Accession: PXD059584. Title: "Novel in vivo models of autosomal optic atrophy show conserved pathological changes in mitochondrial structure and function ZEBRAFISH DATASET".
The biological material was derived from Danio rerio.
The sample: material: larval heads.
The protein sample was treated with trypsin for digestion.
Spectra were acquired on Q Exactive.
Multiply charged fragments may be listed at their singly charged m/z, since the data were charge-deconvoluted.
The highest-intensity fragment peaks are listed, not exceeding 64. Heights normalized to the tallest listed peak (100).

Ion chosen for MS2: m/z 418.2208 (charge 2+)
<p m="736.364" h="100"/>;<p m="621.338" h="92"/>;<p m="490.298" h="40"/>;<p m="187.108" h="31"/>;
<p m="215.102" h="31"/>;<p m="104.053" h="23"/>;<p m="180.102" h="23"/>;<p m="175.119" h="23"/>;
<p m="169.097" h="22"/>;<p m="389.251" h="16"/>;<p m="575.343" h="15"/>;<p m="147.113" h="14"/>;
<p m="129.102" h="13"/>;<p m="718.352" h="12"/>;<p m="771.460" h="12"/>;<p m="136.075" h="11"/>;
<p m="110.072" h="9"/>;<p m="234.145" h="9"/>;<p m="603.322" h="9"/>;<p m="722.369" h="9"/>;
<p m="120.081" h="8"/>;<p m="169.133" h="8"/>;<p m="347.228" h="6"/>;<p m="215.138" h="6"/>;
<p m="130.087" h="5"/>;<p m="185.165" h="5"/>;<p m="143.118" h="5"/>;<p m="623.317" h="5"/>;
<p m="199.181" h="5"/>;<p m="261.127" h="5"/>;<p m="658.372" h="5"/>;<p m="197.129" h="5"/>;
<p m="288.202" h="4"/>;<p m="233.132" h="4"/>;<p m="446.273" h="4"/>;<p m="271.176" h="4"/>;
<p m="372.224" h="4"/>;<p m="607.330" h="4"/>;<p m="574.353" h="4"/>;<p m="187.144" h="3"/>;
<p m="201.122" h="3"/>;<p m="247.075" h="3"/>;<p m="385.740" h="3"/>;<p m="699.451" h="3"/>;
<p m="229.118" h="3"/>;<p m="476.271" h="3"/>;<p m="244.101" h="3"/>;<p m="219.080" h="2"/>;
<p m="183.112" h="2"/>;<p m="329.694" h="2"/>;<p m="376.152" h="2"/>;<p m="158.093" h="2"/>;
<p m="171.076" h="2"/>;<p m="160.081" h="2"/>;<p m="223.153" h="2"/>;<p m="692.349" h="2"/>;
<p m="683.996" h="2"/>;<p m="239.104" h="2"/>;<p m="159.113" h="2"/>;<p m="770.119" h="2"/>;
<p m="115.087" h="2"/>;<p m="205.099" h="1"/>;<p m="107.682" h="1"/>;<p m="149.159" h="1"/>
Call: VDMTTLR
Confidence: 0.99
Other possibilities: n/a
PTMs: none | Calculated monoisotopic mass: 834.4269 Da | Mass error: +0.1 ppm | Bond coverage: 6 of 6 | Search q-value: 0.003 | Organism: Danio rerio | Stretches of unproven order: none
Marked peaks:
* 175.12 = y1
* 288.20 = y2
* 389.25 = y3
* 490.30 = y4
* 621.34 = y5
* 736.36 = y6
* 215.10 = b2
* 158.09 = y1-17
* 271.18 = y2-17
* 372.22 = y3-17
* 603.32 = y5-18
* 718.35 = y6-18
* 187.11 = a2
* 187.14 = internal TL-28
* 197.13 = internal TL-18
* 215.14 = internal TL
* 219.08 = internal DM-28
* 247.08 = internal DM
* 104.05 = imm M